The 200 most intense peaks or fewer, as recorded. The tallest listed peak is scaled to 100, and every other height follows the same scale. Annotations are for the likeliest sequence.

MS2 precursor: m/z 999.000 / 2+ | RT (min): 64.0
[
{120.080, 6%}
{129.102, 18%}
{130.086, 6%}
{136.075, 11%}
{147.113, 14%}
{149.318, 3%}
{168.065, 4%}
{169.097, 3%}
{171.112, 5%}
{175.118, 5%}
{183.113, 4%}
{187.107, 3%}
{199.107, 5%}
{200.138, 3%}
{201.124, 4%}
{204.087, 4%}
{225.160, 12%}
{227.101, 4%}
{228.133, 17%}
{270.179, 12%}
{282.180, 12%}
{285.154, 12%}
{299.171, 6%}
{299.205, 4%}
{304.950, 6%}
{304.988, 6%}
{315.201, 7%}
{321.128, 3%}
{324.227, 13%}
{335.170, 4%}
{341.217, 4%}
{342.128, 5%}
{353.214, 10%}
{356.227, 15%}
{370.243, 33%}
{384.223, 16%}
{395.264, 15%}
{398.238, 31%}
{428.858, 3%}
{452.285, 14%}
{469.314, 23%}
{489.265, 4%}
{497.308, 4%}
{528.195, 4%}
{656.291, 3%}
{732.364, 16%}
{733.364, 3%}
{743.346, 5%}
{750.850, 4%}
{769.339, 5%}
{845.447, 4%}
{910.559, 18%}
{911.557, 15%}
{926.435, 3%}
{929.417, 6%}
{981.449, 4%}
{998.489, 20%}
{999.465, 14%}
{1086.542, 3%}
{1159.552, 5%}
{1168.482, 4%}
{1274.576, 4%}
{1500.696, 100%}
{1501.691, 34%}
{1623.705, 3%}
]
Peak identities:
mz,ion
129.102,y1-H2O
130.086,y1-NH3
147.113,y1
169.097,int. PA
171.112,b2
199.107,int. PE-CO
200.138,y2-H2O
201.124,y2-NH3
227.101,int. PE
228.133,int. GVA
270.179,b3
285.154,int. GVAG
299.171,int. QLG
315.201,y3
341.217,b4
342.128,int. PED
370.243,a5
384.223,y4-H2O
398.238,b5
469.314,a6
489.265,y5
497.308,b6
528.195,int. PEDGE
732.364,y7
733.364,y7 iso1
750.850,y14++
845.447,y8
1500.696,y14
1501.691,y14 iso1
Possible peptides:
* LGVAGVPEDGEQLGWSSPAK, 0.99
Calculated monoisotopic mass: 1995.9902 Da | Intensity explained: 60% | Bond coverage: 10 of 19 | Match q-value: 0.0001 | Measured neutral mass: 1995.985 Da

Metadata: Organism: Mus musculus. Conditions of this sample: material: male germ cells; fraction: fraction 2. Proteins were digested with trypsin. Precursors were fragmented using HCD; instrument: Q Exactive HF.